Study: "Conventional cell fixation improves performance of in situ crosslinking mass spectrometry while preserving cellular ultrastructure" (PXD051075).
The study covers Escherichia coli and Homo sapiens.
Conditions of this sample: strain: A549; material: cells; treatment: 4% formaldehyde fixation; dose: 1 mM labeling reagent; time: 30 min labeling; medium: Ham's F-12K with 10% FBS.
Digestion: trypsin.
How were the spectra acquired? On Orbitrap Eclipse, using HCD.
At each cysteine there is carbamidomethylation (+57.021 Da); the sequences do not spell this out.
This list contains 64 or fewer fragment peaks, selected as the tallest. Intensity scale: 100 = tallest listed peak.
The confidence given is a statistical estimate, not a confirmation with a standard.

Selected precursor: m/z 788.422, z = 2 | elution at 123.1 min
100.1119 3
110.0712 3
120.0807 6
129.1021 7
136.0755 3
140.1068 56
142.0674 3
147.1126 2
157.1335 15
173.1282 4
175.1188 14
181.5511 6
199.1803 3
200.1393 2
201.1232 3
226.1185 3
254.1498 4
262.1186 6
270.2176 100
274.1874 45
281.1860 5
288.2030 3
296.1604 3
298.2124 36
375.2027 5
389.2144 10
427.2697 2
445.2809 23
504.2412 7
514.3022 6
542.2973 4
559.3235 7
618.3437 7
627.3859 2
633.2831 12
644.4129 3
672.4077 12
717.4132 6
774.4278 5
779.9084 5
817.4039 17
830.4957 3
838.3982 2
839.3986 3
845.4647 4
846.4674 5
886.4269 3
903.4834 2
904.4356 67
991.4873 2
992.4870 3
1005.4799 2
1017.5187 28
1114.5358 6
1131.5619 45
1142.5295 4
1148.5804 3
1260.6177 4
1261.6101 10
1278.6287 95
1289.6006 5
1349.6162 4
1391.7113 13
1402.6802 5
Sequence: K(prop)LFNLSK(prop)EDDVR
Probability: 90%
Modified residues: propionylation on K1 and propionylation on K7; Molecular formula: C70H114N18O23; Monoisotopic mass: 1574.8304 Da; Explained intensity: 78%; Backbone bonds with an ion: 11 of 11; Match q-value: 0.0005; From protein: Small ribosomal subunit protein eS6 (RPS6, P62753); Species: Homo sapiens; Observed mass: 1574.829 Da; Stretches of unproven order: none
Peaks accounted for: 175.12: y1; 274.19: y2; 389.21: y3; 504.24: y4; 633.28: y5; 817.40: y6; 904.44: y7; 1017.52: y8; 1131.56: y9; 1278.63: y10; 1391.71: y11; 298.21: b2; 445.28: b3; 559.32: b4; 672.41: b5; 886.43: y7-18; 1114.54: y9-17; 1260.62: y10-18; 1261.61: y10-17; 281.19: b2-17; 427.27: b3-18; 542.30: b4-17; 157.13: a1; 270.22: a2; 644.41: a5; 779.91: prec-17^2; 173.13: internal LS-28; 201.12: internal LS; 262.12: internal FN; 375.20: internal LFN; 120.08: F immonium